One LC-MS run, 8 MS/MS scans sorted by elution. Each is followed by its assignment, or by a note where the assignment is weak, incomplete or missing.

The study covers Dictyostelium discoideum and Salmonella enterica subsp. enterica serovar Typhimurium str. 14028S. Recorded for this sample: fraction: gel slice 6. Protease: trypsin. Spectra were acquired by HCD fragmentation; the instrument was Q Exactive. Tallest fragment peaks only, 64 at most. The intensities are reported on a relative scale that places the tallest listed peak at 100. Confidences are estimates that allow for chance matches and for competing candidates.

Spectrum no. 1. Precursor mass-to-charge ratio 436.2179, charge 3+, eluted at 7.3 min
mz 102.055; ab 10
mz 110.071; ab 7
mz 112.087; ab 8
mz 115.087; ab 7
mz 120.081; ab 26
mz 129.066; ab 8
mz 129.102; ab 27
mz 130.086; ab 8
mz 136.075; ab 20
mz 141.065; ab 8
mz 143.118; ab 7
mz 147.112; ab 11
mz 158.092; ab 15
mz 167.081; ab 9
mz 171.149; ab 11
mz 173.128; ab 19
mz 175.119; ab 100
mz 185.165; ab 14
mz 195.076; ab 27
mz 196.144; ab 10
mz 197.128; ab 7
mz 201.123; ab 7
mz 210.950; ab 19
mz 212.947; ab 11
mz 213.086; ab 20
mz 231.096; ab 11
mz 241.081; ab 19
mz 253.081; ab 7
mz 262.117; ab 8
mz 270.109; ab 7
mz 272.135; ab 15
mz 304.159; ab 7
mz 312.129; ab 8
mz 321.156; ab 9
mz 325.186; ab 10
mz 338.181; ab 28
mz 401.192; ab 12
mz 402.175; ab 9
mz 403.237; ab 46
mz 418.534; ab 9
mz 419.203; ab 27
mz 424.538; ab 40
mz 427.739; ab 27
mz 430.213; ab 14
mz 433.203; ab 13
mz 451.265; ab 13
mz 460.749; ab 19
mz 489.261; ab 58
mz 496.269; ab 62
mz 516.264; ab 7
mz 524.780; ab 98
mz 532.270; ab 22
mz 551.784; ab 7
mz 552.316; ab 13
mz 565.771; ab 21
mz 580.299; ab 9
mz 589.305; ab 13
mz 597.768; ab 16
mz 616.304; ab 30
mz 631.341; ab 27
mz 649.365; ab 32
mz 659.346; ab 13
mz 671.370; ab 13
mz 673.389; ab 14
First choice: EEAD[Carbamidomethyl]RPTIYR (65%)
Peak assignments: {"y1": 175.12, "y2": 338.18, "y3": 451.27, "y4": 552.32, "y5": 649.37, "y5(2+)": 325.19, "y6(2+)": 403.24, "y7(2+)": 489.26, "y8(2+)": 524.78, "y9(2+)": 589.31, "y1-17": 158.09, "y2-17": 321.16, "y8-17(2+)": 516.26, "y9-18(2+)": 580.30, "b2-18": 241.08, "a1": 102.06, "a2": 231.10, "precursor-18(3+)": 430.21, "imm. R-17": 112.09, "imm. Y": 136.08}

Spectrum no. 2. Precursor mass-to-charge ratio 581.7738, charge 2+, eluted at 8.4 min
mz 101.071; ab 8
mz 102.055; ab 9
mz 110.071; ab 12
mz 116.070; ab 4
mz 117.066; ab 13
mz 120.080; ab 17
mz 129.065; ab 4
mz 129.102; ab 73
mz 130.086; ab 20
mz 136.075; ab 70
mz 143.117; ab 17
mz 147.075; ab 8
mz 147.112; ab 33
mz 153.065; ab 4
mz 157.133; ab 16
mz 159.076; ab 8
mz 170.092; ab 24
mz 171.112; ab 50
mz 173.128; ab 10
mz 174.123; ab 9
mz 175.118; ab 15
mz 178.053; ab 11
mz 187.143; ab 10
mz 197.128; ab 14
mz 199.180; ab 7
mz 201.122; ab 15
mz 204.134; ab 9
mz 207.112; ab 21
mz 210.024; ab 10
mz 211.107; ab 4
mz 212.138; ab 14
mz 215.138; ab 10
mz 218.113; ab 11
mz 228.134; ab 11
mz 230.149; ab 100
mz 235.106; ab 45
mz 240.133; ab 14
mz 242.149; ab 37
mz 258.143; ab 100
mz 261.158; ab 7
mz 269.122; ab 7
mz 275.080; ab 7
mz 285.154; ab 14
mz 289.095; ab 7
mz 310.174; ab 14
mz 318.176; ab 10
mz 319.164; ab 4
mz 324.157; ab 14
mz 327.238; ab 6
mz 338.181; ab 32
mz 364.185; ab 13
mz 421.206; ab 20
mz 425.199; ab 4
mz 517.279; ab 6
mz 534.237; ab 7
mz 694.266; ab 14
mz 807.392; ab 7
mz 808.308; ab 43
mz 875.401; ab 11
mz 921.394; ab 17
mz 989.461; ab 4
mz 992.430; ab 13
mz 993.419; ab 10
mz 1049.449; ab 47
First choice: IGAINC[Carbamidomethyl]DE[Methyl]EK (80%); IGAINC[Carbamidomethyl]DEE[Methyl]K (5%)
The doubt is over which residue is modified.
Taxon: Dictyostelium discoideum
Peak assignments, assuming the first: {"y1": 147.11, "y4": 534.24, "y5": 694.27, "y6": 808.31, "y7": 921.39, "y8": 992.43, "y9": 1049.45, "b2": 171.11, "b3": 242.15, "y1-18": 129.10, "y1-17": 130.09, "y2-18": 258.14, "a2": 143.12, "imm. E": 102.06}

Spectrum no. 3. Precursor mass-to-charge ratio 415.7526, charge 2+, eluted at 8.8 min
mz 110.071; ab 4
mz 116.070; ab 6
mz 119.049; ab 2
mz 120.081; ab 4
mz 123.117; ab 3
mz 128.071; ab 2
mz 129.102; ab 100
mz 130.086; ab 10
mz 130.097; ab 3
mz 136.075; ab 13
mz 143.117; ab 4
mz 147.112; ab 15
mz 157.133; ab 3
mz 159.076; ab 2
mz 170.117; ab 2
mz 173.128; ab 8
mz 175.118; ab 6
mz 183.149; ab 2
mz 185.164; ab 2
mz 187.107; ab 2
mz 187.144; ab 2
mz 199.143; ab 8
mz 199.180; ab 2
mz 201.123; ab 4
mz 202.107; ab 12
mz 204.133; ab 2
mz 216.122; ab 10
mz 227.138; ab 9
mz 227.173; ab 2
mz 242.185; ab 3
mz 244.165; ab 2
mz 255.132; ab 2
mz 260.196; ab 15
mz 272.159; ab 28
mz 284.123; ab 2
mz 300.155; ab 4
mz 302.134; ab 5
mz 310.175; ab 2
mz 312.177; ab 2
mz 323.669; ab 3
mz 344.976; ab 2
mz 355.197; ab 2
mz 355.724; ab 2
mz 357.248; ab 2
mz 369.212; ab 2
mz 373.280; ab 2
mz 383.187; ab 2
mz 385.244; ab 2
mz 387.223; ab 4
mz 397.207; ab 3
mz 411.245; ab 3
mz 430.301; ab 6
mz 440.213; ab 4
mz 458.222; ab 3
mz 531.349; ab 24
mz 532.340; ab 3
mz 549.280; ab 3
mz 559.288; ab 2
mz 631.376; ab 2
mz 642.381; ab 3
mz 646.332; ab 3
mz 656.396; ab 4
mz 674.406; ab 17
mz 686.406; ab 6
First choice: [Carbamidomethyl]-ELTGLLK (35%); [Carbamidomethyl]-EITGLIK (35%)
Leucine and isoleucine cannot be told apart here.
Peak assignments, assuming the first: {"y1": 147.11, "y2": 260.20, "y3": 373.28, "y4": 430.30, "y5": 531.35, "b2": 300.16, "b4": 458.22, "y1-18": 129.10, "y1-17": 130.09, "y2-18": 242.19, "b3-18": 383.19, "b4-18": 440.21, "a1": 159.08, "a2": 272.16, "internal-LTGL": 385.24}

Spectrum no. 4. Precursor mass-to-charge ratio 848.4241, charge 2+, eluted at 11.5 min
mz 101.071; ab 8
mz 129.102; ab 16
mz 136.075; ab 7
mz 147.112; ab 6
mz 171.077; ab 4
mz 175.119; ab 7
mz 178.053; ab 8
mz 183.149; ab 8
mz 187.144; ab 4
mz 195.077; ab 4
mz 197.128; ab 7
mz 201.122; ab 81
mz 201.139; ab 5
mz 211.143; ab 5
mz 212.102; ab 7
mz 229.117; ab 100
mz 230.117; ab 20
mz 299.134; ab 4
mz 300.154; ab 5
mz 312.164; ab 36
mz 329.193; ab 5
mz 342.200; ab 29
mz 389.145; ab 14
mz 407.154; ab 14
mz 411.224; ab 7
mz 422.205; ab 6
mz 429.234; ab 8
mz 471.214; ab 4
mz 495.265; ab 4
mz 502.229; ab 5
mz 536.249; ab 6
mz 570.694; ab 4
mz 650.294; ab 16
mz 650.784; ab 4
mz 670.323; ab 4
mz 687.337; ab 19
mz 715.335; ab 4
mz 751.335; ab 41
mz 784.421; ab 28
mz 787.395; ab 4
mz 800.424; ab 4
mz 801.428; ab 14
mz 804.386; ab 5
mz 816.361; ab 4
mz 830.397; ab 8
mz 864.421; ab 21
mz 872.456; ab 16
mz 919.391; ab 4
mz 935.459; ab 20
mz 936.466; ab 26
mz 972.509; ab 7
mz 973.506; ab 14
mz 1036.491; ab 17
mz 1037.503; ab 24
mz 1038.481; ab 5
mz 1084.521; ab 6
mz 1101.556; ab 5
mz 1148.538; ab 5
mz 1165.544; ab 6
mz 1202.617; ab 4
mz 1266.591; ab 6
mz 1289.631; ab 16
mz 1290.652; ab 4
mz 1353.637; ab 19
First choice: DIISTQ[Deamidated]TAITNNM[Oxidation]QK isolated at M+1 (90%)
Mods: deamidation on Q6 and oxidation on M13
Cleavages seen: 12 of 14
Taxon: Dictyostelium discoideum
Peak assignments: {"y1": 147.11, "y3": 422.21, "y4": 536.25, "y5": 650.29, "y6": 751.34, "y7": 864.42, "y8": 935.46, "y9": 1036.49, "y10": 1165.54, "y11": 1266.59, "y12": 1353.64, "b2": 229.12, "b3": 342.20, "b4": 429.23, "y1-18": 129.10, "y6-64": 687.34, "y7-64": 800.42, "y9-64": 972.51, "y10-64": 1101.56, "y10-17": 1148.54, "y12-64": 1289.63, "b4-18": 411.22, "a2": 201.12, "imm. Q": 101.07, "y7-64 13C": 801.43, "y8 13C": 936.47, "y9-64 13C": 973.51, "y9 13C": 1037.50}

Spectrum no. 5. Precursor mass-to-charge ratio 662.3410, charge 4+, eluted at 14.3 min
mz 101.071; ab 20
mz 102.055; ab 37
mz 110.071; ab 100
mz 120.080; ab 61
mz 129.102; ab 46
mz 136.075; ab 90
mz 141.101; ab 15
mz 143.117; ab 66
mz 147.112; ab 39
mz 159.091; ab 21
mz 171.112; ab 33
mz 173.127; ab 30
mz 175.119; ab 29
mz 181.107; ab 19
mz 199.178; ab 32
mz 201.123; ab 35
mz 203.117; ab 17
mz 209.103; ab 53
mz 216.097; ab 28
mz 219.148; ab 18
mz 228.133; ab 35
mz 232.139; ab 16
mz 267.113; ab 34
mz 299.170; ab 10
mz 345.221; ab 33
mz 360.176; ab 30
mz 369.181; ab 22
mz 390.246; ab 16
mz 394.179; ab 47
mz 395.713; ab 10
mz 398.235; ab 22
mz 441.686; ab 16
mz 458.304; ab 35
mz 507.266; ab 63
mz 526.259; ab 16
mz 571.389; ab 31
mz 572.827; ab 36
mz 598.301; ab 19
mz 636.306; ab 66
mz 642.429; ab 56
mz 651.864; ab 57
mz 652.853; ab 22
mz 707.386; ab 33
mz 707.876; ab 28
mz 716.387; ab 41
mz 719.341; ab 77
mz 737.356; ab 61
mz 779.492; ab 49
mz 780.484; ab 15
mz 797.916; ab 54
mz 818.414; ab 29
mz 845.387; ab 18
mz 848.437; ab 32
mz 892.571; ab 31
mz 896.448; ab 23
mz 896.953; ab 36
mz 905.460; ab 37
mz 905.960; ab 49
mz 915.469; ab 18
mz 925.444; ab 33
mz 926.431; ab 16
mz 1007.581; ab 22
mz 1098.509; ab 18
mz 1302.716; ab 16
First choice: HAANLETVNTYEGTHDIHALILGR isolated at M+1 (99%)
Mods: none
Cleavages seen: 20 of 23
Taxon: Dictyostelium discoideum
Peak assignments: {"y1": 175.12, "y2": 232.14, "y3": 345.22, "y4": 458.30, "y5": 571.39, "y6": 642.43, "y7": 779.49, "y7(2+)": 390.25, "y8": 892.57, "y9": 1007.58, "y10(2+)": 572.83, "y12": 1302.72, "y12(2+)": 651.86, "y13(2+)": 716.39, "y14(2+)": 797.92, "y15(2+)": 848.44, "y16(2+)": 905.46, "b2": 209.10, "b4": 394.18, "b5": 507.27, "b6": 636.31, "b7": 737.36, "b7(2+)": 369.18, "b10(2+)": 526.26, "y13-18(2+)": 707.39, "y13-17(2+)": 707.88, "y16-18(2+)": 896.45, "y16-17(2+)": 896.95, "b7-18": 719.34, "b7-18(2+)": 360.18, "b8-18": 818.41, "a2": 181.11, "internal-LG-28": 143.12, "internal-LG": 171.11, "internal-TV-28": 173.13, "internal-TV": 201.12, "internal-NT": 216.10, "internal-NL": 228.13, "internal-ANL": 299.17, "imm. E": 102.06, "imm. H": 110.07, "imm. Y": 136.08, "y16(2+) 13C": 905.96}

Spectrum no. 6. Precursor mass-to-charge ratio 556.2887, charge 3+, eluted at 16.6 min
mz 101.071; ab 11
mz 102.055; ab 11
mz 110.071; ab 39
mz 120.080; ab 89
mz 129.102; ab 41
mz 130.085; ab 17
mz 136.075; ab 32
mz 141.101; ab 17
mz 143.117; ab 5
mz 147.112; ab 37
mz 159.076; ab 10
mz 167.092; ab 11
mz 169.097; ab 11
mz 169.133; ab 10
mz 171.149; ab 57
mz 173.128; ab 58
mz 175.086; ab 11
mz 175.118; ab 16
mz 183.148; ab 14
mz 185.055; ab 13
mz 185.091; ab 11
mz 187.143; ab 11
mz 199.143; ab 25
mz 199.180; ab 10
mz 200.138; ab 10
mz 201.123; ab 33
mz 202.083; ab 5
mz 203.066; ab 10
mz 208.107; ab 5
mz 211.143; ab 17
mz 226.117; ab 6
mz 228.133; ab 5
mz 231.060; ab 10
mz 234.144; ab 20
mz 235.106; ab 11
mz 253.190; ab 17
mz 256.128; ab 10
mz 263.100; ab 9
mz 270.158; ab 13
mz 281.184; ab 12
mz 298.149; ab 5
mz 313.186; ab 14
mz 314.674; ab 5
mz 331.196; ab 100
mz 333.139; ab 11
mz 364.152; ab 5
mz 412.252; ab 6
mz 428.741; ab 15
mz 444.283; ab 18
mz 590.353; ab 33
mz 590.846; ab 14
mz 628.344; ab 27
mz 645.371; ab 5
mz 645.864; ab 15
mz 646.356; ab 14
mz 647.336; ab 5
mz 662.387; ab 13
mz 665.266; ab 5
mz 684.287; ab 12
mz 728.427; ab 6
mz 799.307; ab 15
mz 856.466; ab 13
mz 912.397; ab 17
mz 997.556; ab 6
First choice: DDEQPLIH[Carbamidomethyl]FAVAVR (40%)
Peak assignments: {"y1": 175.12, "y4": 444.28, "y6": 662.39, "y7": 856.47, "y7(2+)": 428.74, "y10(2+)": 590.35, "b2": 231.06, "y6-17": 645.37, "y11-17(2+)": 645.86, "a2": 203.07, "imm. Q": 101.07, "imm. E": 102.06, "imm. H": 110.07, "imm. F": 120.08}

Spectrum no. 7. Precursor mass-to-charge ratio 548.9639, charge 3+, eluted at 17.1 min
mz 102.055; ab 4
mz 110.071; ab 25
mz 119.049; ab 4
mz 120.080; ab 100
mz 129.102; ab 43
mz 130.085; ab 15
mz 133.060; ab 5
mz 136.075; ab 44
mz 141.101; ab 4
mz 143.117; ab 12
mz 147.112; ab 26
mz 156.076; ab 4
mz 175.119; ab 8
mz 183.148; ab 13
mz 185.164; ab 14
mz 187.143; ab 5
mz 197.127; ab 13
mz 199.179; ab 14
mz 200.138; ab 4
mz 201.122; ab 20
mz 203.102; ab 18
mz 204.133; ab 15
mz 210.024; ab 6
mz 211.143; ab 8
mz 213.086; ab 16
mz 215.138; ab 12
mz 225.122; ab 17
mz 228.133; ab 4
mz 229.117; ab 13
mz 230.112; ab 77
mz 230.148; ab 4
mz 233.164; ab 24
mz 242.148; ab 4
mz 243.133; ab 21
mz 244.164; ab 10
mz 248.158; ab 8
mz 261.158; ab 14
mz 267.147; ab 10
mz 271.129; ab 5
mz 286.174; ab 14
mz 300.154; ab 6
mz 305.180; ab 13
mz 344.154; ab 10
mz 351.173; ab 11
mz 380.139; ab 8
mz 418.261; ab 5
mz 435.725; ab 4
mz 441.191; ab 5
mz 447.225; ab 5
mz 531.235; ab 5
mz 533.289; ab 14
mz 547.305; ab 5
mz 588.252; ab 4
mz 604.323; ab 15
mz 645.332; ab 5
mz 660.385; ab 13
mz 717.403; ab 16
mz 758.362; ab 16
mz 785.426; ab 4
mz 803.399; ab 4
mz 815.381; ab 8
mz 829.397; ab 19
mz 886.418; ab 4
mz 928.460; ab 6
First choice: HM[Oxidation]VFLGGAVLAD[Carbamidomethyl]LTK (40%); [Carbamidomethyl]-HM[Oxidation]VFLGGAVLADLTK (15%)
The doubt is over which residue is modified.
Peak assignments, assuming the first: {"y1": 147.11, "y2": 248.16, "y4": 533.29, "y4(2+)": 267.15, "y5": 604.32, "y6": 717.40, "b4": 531.24, "b6(2+)": 351.17, "b7": 758.36, "b8": 829.40, "b9": 928.46, "y1-18": 129.10, "y1-17": 130.09, "y2-18": 230.15, "internal-LGG": 228.13, "imm. H": 110.07, "imm. F": 120.08}

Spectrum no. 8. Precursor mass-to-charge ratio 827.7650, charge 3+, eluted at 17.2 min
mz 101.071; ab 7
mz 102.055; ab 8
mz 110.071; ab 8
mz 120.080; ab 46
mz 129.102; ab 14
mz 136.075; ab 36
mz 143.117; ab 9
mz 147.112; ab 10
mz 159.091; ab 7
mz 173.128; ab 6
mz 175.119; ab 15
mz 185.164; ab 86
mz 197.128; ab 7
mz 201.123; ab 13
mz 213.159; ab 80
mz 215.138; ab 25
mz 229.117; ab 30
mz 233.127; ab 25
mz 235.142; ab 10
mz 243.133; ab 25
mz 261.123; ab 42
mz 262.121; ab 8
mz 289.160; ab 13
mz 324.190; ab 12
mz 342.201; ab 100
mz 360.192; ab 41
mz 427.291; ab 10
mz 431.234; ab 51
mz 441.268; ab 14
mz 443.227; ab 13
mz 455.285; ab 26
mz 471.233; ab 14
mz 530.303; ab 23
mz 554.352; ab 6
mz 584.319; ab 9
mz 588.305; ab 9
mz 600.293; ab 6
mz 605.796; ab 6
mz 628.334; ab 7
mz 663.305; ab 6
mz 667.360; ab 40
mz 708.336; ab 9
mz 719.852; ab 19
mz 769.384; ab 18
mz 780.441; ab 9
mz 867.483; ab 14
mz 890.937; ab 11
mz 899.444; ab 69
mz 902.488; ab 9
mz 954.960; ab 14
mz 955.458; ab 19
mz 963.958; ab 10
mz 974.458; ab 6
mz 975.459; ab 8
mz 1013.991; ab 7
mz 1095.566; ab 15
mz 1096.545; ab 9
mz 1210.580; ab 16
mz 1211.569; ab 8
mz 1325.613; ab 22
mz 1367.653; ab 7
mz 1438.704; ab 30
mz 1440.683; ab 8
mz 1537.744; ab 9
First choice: LVEIVEPYVLDDNNSIHVAANR isolated at M+1 (99%)
Mods: none
Cleavages seen: 18 of 21
Taxon: Dictyostelium discoideum
Peak assignments: {"y1": 175.12, "y2": 289.16, "y3": 360.19, "y4": 431.23, "y5": 530.30, "y6": 667.36, "y8": 867.48, "y10": 1095.57, "y11": 1210.58, "y11(2+)": 605.80, "y12": 1325.61, "y12(2+)": 663.31, "y13": 1438.70, "y13(2+)": 719.85, "y14": 1537.74, "y14(2+)": 769.38, "y16(2+)": 899.44, "y17(2+)": 963.96, "b2": 213.16, "b3": 342.20, "b4": 455.29, "b5": 554.35, "b7": 780.44, "b20(2+)": 1096.55, "y16-17(2+)": 890.94, "y17-18(2+)": 954.96, "y17-17(2+)": 955.46, "b3-18": 324.19, "a2": 185.16, "a4": 427.29, "internal-SI-28": 173.13, "internal-SI": 201.12, "internal-EI-28": 215.14, "internal-VE": 229.12, "internal-PY-28": 233.13, "internal-EI": 243.13, "internal-PY": 261.12, "internal-VEIV": 441.27, "imm. E": 102.06, "imm. H": 110.07, "imm. Y": 136.08}